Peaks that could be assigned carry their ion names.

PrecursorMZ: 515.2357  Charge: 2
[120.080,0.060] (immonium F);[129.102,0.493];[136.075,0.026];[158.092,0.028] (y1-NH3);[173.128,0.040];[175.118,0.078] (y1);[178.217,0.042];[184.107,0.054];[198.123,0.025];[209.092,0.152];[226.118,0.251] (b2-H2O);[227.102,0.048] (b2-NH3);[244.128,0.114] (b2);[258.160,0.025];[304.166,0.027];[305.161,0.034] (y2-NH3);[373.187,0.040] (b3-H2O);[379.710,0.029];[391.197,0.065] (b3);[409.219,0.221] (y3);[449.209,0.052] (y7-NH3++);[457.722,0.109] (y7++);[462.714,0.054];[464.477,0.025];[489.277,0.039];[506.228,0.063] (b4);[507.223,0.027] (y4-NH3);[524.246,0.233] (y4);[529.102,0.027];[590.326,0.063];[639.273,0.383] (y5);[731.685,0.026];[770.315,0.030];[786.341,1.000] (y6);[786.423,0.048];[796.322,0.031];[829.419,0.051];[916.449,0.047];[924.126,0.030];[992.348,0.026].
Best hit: DKFDDSFR - almost certain
Elemental formula: C45H64N12O16; Calculated mass: 1028.4563 Da; Precursor mass error: +0.5 ppm; Explained intensity: 67%; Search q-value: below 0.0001; Organism: Flavobacterium johnsoniae; Measured neutral mass: 1028.457 Da

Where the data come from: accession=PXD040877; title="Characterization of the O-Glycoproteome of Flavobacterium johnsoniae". The sample is from Flavobacterium johnsoniae UW101. Sample details: strain: UW101; extract: SDS-PAGE gel bands, trypsin digest. The proteins had been digested by trypsin. The measurements were made on Orbitrap Fusion Lumos.